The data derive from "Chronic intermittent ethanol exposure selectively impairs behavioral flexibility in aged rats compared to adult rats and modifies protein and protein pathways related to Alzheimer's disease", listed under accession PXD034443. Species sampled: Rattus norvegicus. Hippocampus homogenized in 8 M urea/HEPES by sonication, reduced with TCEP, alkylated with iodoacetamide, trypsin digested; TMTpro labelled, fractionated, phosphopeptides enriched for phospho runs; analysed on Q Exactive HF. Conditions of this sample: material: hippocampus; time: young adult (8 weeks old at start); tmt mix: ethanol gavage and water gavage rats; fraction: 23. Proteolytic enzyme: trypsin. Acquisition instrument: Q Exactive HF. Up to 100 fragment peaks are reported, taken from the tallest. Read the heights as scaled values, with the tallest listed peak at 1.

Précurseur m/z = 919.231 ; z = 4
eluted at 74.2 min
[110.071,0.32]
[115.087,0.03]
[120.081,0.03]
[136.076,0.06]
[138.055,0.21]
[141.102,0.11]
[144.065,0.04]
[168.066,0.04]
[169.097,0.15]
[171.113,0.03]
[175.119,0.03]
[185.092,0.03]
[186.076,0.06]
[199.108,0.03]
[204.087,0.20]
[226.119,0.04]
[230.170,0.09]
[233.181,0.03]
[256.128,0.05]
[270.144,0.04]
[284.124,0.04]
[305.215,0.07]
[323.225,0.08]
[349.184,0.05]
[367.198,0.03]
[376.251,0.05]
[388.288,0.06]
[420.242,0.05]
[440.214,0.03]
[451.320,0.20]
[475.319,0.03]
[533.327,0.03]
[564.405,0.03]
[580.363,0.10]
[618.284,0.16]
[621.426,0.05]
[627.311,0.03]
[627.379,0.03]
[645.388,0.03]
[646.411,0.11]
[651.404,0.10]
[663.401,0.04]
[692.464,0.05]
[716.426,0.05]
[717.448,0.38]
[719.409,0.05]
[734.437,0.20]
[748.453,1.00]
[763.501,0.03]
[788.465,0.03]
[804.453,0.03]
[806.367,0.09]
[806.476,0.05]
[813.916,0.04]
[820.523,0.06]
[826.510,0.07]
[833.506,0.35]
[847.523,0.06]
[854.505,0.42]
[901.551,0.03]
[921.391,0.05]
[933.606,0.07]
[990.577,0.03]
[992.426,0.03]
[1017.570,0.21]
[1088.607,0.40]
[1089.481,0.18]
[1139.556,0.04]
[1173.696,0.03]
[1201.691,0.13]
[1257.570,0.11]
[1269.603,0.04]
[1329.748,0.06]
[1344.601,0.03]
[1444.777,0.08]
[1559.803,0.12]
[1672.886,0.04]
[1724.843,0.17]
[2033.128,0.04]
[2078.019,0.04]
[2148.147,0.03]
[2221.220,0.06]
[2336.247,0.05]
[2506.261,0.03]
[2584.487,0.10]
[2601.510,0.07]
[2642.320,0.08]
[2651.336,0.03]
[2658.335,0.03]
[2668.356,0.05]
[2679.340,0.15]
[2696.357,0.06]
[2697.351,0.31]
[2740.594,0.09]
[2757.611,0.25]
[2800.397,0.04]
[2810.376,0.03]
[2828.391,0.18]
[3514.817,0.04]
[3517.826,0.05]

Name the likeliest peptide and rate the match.
* [+304.2071]-DLLAHYAIQDDLDK[+304.2071]DC[+57.0215]SNMVPAEK[+304.2071] - 0.99

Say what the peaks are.
y4+ 748.453, b5+ 854.505, b7+ 1088.607, b4+ 717.448, Imm-H 110.071, b6+ 1017.570, y1+ 451.320, int(PA) 169.097, b18-NH3+ 2679.340, b8+ 1201.691, b11+ 1559.803, int(PA-CO) 141.102, b3+ 646.411, y2+ 580.363, y3+ 651.404, b10+ 1444.777, intact tag 305.215, a5+ 826.510, b9+ 1329.748, y5+ 847.523, b18+ 2696.357, Imm-Y 136.076, a18+ 2668.356, b1+ 420.242, b12+ 1672.886, b2+ 533.327, b19-NH3+ 2810.376, a8+ 1173.696

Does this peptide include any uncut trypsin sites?
1 in total, after K14.

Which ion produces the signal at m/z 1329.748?
The ion b9+ accounts for m/z 1329.748: the first 9 residues (DLLAHYAIQ), charge 1+.

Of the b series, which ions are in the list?
b1, b2, b3, b4, b5, b6, b7, b8, b9, b10, b11, b12 and b18.